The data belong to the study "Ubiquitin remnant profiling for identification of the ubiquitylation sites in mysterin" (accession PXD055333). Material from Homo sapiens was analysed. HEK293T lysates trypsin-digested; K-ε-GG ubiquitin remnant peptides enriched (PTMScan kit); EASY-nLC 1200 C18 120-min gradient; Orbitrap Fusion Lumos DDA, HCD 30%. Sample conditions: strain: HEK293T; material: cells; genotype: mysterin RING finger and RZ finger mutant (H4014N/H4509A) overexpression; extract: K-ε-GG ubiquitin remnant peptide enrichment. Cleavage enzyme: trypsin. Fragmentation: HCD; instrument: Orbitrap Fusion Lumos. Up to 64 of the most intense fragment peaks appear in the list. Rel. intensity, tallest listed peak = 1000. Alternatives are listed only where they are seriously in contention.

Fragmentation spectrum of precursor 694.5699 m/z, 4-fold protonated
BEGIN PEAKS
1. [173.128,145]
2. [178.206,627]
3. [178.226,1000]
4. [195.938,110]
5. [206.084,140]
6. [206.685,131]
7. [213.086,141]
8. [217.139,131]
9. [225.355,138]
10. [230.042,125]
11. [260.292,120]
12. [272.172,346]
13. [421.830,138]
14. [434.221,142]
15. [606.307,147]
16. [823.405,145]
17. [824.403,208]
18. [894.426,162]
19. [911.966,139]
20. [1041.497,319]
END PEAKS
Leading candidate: IC[+57.0215]MLTFEHEMEK[+114.0429]AFAFQASQDK (uncertain, 60%); alternatively another sequence or form (uncertain, 40%)
Assignments:
823.405,y7
894.426,y8
1041.497,y9